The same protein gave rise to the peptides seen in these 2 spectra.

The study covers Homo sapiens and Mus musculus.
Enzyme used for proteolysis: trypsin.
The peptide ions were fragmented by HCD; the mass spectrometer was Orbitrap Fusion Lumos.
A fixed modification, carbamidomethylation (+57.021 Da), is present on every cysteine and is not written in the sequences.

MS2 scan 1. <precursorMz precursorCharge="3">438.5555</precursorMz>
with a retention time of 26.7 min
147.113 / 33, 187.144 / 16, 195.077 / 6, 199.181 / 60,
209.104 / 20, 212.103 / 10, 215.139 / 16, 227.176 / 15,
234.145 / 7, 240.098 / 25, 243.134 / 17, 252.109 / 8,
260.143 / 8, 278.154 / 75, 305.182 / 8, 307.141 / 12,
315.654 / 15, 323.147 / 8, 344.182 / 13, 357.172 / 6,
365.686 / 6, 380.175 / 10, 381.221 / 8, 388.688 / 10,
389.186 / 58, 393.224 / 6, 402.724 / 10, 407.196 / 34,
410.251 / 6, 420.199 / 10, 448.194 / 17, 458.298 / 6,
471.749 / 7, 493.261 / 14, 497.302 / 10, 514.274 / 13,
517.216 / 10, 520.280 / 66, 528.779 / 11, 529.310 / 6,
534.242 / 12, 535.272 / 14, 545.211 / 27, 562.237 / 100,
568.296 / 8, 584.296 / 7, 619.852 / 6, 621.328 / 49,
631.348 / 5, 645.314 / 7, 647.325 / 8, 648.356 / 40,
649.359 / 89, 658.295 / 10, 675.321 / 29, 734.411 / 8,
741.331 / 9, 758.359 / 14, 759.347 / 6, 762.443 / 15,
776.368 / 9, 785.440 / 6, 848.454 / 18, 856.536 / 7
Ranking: {"EQAHNLTIEMK": "99%"}
Peak identities:
562.237: b5-H2O
278.154: y2
520.280: y4
389.186: y3-H2O
621.328: y5
407.196: y3
147.113: y1
675.321: b6-H2O
240.098: b2-H2O
209.104: int AH
848.454: y7
448.194: b4-H2O
243.134: int IE
187.144: int LT-CO
215.139: int LT
493.261: y8²⁺
344.182: int TIE
528.779: y9²⁺
388.688: b7-H2O²⁺
776.368: b7-H2O
260.143: y2-H2O
734.411: y6
323.147: int AHN
252.109: int HN
584.296: y10-NH3²⁺

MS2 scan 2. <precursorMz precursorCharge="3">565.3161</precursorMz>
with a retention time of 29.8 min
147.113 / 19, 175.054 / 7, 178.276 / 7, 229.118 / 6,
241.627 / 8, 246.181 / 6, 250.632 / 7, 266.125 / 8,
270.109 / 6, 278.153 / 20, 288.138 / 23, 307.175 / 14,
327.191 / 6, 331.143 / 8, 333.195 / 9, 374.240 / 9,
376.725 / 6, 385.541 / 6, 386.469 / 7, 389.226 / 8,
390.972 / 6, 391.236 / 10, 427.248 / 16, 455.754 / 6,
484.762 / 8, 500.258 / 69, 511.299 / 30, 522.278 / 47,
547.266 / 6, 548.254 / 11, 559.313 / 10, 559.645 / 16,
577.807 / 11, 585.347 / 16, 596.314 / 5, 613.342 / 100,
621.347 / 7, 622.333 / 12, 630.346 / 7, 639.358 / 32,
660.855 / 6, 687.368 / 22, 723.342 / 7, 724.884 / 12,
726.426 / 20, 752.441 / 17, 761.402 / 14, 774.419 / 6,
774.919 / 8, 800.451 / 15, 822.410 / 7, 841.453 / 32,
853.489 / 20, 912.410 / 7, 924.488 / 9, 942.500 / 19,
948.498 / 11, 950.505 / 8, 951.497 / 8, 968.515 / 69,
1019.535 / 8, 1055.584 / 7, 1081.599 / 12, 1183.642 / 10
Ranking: {"RQSQLIDTLQHQVK": "99%"}
Peak identities:
613.342: b5
500.258: b4
968.515: y8
841.453: b7
639.358: y5
511.299: y4
726.426: b6
853.489: y7
942.500: b8
147.113: y1
752.441: y6
427.248: y7²⁺
559.645: precursor-NH3³⁺
585.347: a5
307.175: b5²⁺
1081.599: y9
724.884: b12²⁺
622.333: y5-NH3
1183.642: b10
559.313: precursor-H2O³⁺
374.240: y3
924.488: b8-H2O
241.627: b4-H2O²⁺
951.497: y8-NH3
266.125: int QH
484.762: y8²⁺
950.505: y8-H2O
774.919: b13²⁺ 13C
1055.584: b9
250.632: b4²⁺
774.419: b13²⁺
660.855: b11²⁺
376.725: y6²⁺
246.181: y2
229.118: int ID
596.314: b5-NH3
Likely interfering peptide: MAQLGPISDAK, charge 2, m/z 565.80; its peaks: b3 331.143, y6 630.346, y7 687.368, y8 800.451

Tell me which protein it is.
Uveal autoantigen with coiled-coil domains and ankyrin repeats (UACA, Q9BZF9, Homo sapiens).

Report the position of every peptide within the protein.
EQAHNLTIEMK (731-741), RQSQLIDTLQHQVK (1351-1364).

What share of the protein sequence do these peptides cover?
25 of 1416 residues covered (2%).